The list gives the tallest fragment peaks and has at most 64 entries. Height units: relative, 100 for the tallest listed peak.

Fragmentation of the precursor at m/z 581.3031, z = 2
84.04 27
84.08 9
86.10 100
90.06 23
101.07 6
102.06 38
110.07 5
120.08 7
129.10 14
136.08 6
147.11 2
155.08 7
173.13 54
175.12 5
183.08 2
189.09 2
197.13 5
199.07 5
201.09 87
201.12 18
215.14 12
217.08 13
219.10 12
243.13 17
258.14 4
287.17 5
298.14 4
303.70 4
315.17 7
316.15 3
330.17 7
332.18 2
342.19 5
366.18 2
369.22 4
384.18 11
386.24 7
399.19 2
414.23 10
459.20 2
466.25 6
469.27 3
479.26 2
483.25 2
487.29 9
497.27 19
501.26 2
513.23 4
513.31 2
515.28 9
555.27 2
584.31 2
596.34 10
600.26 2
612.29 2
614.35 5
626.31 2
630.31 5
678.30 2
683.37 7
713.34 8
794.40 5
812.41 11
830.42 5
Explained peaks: 86.10 (immonium L/I); 201.09 (y2-H2O); 173.13 (a2); 102.06 (immonium E); 84.04 (immonium E-H2O); 90.06 (y1); 497.27 (b6-H2O); 201.12 (b2); 243.13 (internal-EI); 217.08 (internal-SE); 219.10 (y2); 215.14 (internal-EI-CO); 384.18 (b5-H2O); 812.41 (b9-H2O); 596.34 (b7-H2O); 515.28 (b6); 487.29 (a6); 315.17 (internal-GSGI); 683.37 (b8-H2O); 330.17 (internal-SEI); 199.07 (internal-SE-H2O); 830.42 (b9); 614.35 (b7); 298.14 (internal-VSE-H2O); 258.14 (b3); 316.15 (internal-VSE); 189.09 (internal-SE-CO); 332.18 (y3)
Sequences that fit:
1. TVGSGIVSEIEA - 0.98
Modified residues: none; Molecular formula: C49H84N12O20; Intensity explained: 77%; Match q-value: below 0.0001; Protein: Elongation factor Tu (tuf, P72483); Location: 387-398; Taxon: Streptococcus mutans; Observed mass: 1160.592 Da; Order not shown by the fragments: T1-V2, S4-I6, S8-E9

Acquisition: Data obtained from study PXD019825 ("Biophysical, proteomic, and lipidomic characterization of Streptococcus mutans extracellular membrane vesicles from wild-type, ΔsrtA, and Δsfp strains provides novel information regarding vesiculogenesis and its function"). The sample comes from Streptococcus mutans serotype C. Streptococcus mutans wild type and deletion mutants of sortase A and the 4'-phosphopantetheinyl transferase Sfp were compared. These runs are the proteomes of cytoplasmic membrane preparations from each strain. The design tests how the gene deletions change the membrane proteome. Experimental condition: material: cytoplasmic membrane; medium: Terleckyj defined medium; genotype: srtA deletion. The proteins had been digested by trypsin. Acquisition was done on Q Exactive HF.